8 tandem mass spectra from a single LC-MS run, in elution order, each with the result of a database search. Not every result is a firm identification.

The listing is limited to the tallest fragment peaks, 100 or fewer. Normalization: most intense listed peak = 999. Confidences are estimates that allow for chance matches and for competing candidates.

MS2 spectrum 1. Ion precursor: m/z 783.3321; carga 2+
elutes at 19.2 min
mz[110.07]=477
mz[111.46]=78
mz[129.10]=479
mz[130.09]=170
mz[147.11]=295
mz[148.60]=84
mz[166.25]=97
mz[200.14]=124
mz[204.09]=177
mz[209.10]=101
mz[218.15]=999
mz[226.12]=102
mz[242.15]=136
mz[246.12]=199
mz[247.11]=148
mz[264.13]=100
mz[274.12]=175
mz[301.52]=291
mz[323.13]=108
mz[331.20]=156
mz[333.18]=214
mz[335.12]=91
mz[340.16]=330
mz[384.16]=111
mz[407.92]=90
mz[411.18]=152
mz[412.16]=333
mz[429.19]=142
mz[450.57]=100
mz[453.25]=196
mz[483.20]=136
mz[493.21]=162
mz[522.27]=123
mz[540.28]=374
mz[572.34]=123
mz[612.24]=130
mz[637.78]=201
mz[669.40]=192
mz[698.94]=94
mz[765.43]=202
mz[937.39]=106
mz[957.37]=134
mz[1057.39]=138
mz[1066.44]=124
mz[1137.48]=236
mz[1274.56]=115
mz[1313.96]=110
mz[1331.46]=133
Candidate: QYHAETDEVC(cam)N(deam)AK - 99%
PTMs: carbamidomethylation on C10 and deamidation on N11
Matched intensity: 56%
Cleavages seen: 8 of 12
Order not shown by the fragments: Q1-Y2, T6-V9
Marked peaks: 110.07: Imm-H, 129.10: y1-H2O, 130.09: y1-NH3, 147.11: y1, 200.14: y2-H2O, 209.10: internal-HA, 218.15: y2, 264.13: a2, 274.12: b2-H2O, 333.18: y3, 411.18: b3-H2O, 412.16: b3-NH3, 429.19: b3, 483.20: b4-NH3, 493.21: y4, 612.24: b5-NH3, 637.78: y11++, 937.39: y8, 957.37: b8-NH3, 1066.44: y9, 1137.48: y10, 1274.56: y11

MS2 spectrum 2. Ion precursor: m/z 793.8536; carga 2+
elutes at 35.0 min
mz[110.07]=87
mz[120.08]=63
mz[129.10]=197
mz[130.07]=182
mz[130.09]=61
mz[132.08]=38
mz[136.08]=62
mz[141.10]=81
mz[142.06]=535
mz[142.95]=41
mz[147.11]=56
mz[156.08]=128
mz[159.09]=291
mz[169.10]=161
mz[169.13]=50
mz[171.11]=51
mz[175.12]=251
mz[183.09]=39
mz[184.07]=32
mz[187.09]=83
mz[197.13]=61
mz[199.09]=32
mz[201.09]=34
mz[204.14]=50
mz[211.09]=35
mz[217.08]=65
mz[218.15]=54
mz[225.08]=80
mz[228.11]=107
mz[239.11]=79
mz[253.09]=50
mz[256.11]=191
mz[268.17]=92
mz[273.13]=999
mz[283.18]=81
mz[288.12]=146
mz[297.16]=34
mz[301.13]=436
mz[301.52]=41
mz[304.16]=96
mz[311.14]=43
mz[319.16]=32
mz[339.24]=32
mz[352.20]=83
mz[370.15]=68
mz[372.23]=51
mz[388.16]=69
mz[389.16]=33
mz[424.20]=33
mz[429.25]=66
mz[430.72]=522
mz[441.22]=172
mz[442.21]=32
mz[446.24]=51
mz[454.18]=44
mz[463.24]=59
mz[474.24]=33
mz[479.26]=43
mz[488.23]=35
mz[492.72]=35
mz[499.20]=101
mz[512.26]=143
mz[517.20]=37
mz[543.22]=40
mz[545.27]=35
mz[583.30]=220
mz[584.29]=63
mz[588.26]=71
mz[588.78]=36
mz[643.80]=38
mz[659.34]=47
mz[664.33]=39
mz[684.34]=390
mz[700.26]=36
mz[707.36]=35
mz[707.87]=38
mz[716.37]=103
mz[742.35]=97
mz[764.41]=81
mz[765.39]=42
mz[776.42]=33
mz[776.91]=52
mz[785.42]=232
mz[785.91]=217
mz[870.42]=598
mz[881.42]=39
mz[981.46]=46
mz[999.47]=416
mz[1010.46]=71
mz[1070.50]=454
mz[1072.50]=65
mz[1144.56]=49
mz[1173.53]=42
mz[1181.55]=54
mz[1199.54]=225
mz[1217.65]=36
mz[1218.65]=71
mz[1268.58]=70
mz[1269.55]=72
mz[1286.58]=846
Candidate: (cam)-GWSEAEWTAAHER - 45%
Marked peaks: 110.07: Imm-H, 159.09: Imm-W, 175.12: y1, 201.09: internal-EA, 217.08: internal-SE, 273.13: a2, 288.12: internal-SEA, 301.13: b2, 304.16: y2, 370.15: b3-H2O, 388.16: b3, 424.20: y3-NH3, 441.22: y3, 499.20: b4-H2O, 512.26: y4, 517.20: b4, 583.30: y5, 684.34: y6, 870.42: y7, 981.46: y8-H2O, 999.47: y8, 1070.50: y9, 1199.54: y10, 1269.55: y11-NH3, 1286.58: y11

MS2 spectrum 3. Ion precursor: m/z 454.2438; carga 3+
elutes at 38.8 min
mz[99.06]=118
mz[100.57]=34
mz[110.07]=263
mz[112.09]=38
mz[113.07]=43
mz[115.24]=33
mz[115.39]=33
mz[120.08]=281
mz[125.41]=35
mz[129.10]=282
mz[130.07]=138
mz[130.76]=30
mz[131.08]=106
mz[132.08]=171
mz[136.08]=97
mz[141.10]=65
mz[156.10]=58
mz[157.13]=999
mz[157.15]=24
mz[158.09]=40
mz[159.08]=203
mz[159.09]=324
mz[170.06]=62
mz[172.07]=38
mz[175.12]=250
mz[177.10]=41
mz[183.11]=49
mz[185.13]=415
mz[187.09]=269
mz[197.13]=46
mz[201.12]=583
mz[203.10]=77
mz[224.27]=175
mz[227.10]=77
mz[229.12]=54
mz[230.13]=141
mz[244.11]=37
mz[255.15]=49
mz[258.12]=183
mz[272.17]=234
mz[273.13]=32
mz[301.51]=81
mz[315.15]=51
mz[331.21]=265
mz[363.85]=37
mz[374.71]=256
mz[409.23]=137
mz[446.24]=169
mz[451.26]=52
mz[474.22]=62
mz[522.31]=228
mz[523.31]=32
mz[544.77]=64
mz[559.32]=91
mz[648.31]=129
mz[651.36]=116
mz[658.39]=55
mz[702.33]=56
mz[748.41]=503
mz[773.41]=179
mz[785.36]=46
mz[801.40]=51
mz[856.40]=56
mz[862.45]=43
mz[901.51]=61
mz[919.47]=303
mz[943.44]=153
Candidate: DITEKDVLDGVR selected as M+1 - 99%
PTMs: none
Matched intensity: 21%
Cleavages seen: 8 of 11
Order not shown by the fragments: D1-I2, T3-E4, G10-V11
Marked peaks: 112.09: Imm-R-NH3, 158.09: y1-NH3, 175.12: y1, 201.12: a2, 229.12: b2, 331.21: y3, 446.24: y4, 451.26: y8++, 474.22: internal-TEKD, 559.32: y5, 658.39: y6, 702.33: b6, 773.41: y7, 801.40: b7, 901.51: y8

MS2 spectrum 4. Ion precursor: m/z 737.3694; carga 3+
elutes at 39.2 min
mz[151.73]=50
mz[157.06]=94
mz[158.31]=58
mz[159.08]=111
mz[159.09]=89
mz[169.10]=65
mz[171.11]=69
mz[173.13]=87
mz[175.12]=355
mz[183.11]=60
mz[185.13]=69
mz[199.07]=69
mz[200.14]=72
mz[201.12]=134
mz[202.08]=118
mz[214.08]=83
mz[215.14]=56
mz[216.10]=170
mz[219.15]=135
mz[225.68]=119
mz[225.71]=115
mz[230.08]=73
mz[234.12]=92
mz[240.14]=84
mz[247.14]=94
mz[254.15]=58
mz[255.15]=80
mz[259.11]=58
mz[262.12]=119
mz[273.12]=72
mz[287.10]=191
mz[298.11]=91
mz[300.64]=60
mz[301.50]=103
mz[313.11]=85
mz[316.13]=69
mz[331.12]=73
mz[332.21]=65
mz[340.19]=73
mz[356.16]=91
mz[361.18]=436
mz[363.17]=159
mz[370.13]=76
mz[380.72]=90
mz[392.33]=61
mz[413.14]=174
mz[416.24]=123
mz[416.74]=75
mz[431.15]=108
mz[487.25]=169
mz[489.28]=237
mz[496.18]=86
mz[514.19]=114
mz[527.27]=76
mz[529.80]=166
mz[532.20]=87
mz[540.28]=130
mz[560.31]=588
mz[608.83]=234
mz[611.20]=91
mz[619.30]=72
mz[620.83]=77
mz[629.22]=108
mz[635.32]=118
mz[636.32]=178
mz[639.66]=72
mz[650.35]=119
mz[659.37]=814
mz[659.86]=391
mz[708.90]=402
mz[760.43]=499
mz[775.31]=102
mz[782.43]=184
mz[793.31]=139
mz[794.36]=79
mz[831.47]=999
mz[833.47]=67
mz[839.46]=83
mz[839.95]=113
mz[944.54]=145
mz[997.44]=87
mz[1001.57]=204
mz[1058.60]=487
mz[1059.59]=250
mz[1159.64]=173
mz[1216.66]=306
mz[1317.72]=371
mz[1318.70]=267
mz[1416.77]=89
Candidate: SGGGGDTNFVTGTGGIATVAKGER selected as M+1 - 99%
PTMs: none
Matched intensity: 72%
Cleavages seen: 19 of 23
Order not shown by the fragments: S1-G3, T18-V19, G22-E23
Marked peaks: 159.08: internal-TG, 171.11: internal-GI, 173.13: internal-VT-CO, 175.12: y1, 183.11: internal-VT-H2O, 185.13: internal-IA, 200.14: internal-AK, 201.12: internal-VT, 202.08: b3, 216.10: internal-TN, 219.15: internal-FV-CO, 230.08: internal-GGD, 234.12: internal-NF-CO, 247.14: internal-FV, 259.11: b4, 262.12: internal-NF, 273.12: internal-GTGG, 287.10: internal-GGGD, 298.11: b5-H2O, 313.11: internal-DTN-H2O, 316.13: b5, 331.12: internal-DTN, 361.18: y3, 363.17: internal-TNF, 380.72: y7++, 413.14: b6-H2O, 416.24: y8++, 431.15: b6, 489.28: y4, 514.19: b7-H2O, 529.80: y11++, 532.20: b7, 560.31: y5, 608.83: y13++, 629.22: b8-NH3, 650.35: y14-H2O++, 659.37: y14++, 708.90: y15++, 760.43: y7, 775.31: b9-H2O, 782.43: y16++, 793.31: b9, 831.47: y8, 839.46: y17++, 944.54: y9, 1001.57: y10, 1058.60: y11, 1159.64: y12, 1216.66: y13, 1317.72: y14, 1416.77: y15

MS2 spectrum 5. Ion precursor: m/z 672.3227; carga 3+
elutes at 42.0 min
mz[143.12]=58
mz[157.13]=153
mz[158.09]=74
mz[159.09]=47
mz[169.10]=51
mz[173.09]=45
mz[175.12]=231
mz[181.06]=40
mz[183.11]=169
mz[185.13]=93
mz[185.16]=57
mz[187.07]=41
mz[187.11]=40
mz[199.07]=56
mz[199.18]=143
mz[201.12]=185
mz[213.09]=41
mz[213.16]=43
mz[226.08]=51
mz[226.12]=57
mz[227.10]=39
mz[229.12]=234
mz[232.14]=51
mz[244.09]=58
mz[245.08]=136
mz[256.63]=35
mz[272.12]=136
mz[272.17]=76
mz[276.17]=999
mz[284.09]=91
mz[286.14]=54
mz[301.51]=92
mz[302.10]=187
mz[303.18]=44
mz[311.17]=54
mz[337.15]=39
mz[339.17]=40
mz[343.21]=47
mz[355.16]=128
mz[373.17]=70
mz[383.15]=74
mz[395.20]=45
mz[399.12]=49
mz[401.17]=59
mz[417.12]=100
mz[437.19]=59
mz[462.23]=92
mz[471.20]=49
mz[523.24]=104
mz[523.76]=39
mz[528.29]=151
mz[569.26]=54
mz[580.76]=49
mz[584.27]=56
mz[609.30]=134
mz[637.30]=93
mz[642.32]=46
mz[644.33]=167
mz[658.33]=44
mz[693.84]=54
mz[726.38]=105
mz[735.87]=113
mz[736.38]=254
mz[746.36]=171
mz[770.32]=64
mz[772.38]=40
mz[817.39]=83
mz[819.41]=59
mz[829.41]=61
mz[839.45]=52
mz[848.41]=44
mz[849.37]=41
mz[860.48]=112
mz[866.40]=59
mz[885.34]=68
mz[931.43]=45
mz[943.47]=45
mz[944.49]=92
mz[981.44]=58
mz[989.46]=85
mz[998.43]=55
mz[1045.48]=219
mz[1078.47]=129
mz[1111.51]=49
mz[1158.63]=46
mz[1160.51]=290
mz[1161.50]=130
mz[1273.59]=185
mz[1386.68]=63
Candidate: LDEGDVIIDGGNAHFADTR - 99%
PTMs: none
Matched intensity: 47%
Cleavages seen: 13 of 18
Order not shown by the fragments: L1-D2, G4-V6, A16-D17
Marked peaks: 158.09: y1-NH3, 175.12: y1, 201.12: a2, 229.12: b2, 272.12: internal-GDV, 276.17: y2, 284.09: internal-DEG-H2O, 286.14: internal-IDG, 302.10: internal-DEG, 401.17: internal-EGDV, 417.12: internal-DEGD, 462.23: y4, 471.20: internal-HFAD, 523.24: y10++, 580.76: y11++, 609.30: y5, 637.30: y12++, 693.84: y13++, 746.36: y6, 817.39: y7, 829.41: y16++, 931.43: y8, 1045.48: y10, 1160.51: y11, 1273.59: y12, 1386.68: y13

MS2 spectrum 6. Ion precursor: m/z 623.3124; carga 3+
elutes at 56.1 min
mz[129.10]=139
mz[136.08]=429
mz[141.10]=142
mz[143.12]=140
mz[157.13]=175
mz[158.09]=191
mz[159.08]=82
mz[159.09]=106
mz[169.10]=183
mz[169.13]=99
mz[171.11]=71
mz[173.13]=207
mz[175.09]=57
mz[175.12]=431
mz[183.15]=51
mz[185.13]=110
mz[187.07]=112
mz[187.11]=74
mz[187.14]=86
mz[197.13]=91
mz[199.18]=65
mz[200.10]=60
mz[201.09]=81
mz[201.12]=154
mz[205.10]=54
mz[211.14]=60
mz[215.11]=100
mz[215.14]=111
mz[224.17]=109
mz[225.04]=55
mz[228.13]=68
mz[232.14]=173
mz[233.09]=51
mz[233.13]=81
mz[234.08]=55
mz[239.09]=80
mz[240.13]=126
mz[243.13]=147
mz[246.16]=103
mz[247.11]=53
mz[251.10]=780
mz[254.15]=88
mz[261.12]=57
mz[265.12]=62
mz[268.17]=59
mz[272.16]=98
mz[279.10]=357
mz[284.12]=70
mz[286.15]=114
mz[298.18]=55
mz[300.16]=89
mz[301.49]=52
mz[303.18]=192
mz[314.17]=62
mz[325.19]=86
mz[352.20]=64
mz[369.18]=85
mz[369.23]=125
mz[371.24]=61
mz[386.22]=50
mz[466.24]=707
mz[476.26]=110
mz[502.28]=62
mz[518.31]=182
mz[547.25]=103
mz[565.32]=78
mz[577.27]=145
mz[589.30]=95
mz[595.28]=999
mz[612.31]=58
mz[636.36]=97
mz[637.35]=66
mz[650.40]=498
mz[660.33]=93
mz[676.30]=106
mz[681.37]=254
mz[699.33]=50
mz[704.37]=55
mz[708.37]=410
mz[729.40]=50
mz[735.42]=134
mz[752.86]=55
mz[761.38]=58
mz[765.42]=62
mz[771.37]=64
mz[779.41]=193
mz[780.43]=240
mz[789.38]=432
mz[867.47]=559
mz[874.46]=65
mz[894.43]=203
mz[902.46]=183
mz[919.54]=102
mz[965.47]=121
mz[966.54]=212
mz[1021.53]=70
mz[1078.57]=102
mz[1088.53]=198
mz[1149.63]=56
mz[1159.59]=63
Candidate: LPYSQAELADAIEYAGR selected as M+1 - 90%
PTMs: none
Matched intensity: 41%
Cleavages seen: 13 of 16
Order not shown by the fragments: L1-P2, Y3-Q5
Marked peaks: 136.08: Imm-Y, 158.09: y1-NH3, 175.12: y1, 183.15: a2, 211.14: b2, 215.11: y2-NH3, 232.14: y2, 286.15: y3-NH3, 300.16: internal-LAD, 303.18: y3, 314.17: internal-AEL, 466.24: y4, 547.25: internal-PYSQA, 577.27: y5-H2O, 589.30: b5, 595.28: y5, 660.33: b6, 676.30: internal-PYSQAE, 708.37: y6, 761.38: a7, 771.37: b7-H2O, 779.41: y7, 789.38: b7, 894.43: y8, 902.46: b8, 965.47: y9, 1088.53: b10

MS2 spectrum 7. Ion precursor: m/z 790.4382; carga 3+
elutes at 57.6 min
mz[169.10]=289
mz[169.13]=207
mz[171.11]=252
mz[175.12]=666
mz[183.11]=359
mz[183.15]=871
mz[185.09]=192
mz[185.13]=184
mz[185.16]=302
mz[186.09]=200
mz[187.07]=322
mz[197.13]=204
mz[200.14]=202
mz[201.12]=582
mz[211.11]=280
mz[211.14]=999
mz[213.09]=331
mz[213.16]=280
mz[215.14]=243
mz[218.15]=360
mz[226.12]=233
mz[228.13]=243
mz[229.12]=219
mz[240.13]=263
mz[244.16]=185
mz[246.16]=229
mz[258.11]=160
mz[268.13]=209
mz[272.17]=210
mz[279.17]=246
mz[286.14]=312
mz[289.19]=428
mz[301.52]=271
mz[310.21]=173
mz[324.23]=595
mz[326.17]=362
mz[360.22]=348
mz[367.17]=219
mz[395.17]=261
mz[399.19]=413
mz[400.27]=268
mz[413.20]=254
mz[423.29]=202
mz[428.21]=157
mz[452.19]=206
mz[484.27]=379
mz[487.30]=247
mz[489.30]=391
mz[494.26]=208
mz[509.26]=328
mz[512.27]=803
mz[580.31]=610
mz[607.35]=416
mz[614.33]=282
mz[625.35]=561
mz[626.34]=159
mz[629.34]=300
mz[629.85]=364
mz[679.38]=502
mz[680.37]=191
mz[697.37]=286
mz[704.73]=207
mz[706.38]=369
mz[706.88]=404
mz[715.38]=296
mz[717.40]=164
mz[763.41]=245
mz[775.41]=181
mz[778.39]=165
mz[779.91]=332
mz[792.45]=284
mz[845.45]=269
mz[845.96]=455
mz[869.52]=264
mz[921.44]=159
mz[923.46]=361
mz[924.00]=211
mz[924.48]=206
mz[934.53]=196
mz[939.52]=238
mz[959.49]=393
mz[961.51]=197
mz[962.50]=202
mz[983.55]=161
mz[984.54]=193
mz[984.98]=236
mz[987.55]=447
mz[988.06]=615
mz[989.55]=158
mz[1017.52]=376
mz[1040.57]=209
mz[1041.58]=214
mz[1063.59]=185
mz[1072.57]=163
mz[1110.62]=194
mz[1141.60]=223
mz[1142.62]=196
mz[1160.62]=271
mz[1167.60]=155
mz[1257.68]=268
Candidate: DAAHGVARPAAPLTTFLVGYAAAK selected as M+1 - 90%
PTMs: none
Matched intensity: 33%
Cleavages seen: 15 of 23
Order not shown by the fragments: D1-A2, V6-R8, P9-A11, P12-L13, G19-Y20, A23-K24
Marked peaks: 187.07: b2, 200.14: y2-H2O, 201.12: y2-NH3, 218.15: y2, 228.13: internal-GVA, 240.13: internal-PAA, 258.11: b3, 289.19: y3, 360.22: y4, 367.17: a4, 395.17: b4, 452.19: b5, 509.26: b11++, 580.31: y6, 614.33: b13++, 679.38: y7, 706.38: b15-H2O++, 706.88: b15-NH3++, 715.38: b15++, 778.39: b8, 779.91: b16-H2O++, 792.45: y8, 845.45: b17++, 845.96: b17++ isotope, 939.52: y9, 987.55: y20++, 988.06: y20++ isotope, 1017.52: b11, 1040.57: y10, 1041.58: y10 isotope

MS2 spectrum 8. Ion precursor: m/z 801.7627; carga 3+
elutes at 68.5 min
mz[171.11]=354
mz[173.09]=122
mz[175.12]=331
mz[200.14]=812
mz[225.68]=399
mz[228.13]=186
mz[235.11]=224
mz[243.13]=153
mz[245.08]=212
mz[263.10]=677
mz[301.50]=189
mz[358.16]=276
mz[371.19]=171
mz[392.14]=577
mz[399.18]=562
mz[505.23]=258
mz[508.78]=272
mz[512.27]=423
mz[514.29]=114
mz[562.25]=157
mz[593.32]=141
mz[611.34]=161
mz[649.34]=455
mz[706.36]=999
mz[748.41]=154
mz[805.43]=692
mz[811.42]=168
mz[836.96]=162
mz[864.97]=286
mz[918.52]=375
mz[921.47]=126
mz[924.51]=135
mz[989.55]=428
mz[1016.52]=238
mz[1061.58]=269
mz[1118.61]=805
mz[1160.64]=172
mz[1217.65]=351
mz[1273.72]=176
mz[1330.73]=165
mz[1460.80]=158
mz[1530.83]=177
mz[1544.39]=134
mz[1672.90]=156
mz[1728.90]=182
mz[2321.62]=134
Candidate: AVFDELPTAELVEALVGGMTK(cam)R - 65% or AVFDELPTAELVEALVGGM(cam)TKR - 10%
The site of the modification is ambiguous.
Marked peaks (best match): 171.11: b2, 173.09: internal-TA, 175.12: y1, 235.11: internal-FD-CO, 243.13: internal-EL, 245.08: internal-DE, 263.10: internal-FD, 358.16: internal-DEL, 392.14: internal-FDE, 399.18: internal-PTAE, 512.27: internal-PTAEL, 562.25: b5, 611.34: internal-PTAELV, 649.34: y5, 706.36: y6, 805.43: y7, 864.97: y16++, 918.52: y8, 989.55: y9, 1118.61: y10, 1217.65: y11, 1330.73: y12, 1530.83: y14, 1728.90: y16

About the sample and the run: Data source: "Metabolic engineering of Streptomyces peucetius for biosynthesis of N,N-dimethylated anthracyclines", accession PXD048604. The sample under study is from Streptomyces peucetius subsp. caesius. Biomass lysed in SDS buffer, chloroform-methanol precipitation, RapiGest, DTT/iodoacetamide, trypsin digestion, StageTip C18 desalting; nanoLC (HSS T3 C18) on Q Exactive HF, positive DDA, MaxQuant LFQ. Proteins were subjected to digestion with trypsin. For these measurements the instrument was Q Exactive HF and fragmentation was done by HCD.